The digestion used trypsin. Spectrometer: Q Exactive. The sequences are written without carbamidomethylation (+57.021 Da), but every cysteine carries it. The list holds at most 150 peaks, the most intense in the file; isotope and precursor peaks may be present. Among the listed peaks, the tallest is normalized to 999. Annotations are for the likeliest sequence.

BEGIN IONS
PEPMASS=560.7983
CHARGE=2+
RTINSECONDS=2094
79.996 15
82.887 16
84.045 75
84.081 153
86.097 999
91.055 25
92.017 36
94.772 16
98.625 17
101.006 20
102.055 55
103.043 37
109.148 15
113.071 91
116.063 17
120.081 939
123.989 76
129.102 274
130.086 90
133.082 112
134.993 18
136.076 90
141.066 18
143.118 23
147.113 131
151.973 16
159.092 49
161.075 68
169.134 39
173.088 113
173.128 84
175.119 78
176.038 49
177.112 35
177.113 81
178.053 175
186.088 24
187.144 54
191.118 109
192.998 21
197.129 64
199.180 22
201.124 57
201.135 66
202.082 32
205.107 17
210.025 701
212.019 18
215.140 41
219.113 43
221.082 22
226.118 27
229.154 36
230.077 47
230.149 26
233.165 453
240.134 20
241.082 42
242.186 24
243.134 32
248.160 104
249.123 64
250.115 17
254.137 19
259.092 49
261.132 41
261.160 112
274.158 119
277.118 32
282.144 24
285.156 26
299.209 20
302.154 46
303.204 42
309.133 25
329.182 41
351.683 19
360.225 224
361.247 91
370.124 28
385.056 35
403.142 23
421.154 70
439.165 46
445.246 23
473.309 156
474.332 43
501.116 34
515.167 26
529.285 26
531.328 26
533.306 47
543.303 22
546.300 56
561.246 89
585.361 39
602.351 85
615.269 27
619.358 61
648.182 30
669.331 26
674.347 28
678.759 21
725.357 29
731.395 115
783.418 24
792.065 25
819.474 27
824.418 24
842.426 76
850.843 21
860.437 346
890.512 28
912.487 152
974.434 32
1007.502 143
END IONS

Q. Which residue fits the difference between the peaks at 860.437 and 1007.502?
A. Spacing 147.065 -> phenylalanine (F), residue mass 147.068.

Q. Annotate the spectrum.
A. 147.11 is y1 +K, 303.20 is y3 +GV, 360.23 is y4 +G, 473.31 is y5 +I, 602.35 is y6 +E, 731.40 is y7 +E, 860.44 is y8 +E, 1007.50 is y9 +F, 261.16 is b2 +IF, 129.10 is y1-H2O, 130.09 is y1-NH3, 229.15 is y2-NH3, 842.43 is y8-H2O, 233.17 is a2, 215.14 is EI-CO internal, 241.08 is EE-H2O internal, 243.13 is EI internal, 249.12 is FE-CO internal, 259.09 is EE internal, 277.12 is FE internal, 84.05 is immonium E-H2O, 84.08 is immonium K-NH3, 86.10 is immonium L/I, 102.06 is immonium E, 120.08 is immonium F

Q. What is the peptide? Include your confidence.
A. IFEEEIGGVK (prob. 0.99)

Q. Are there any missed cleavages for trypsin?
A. No missed sites.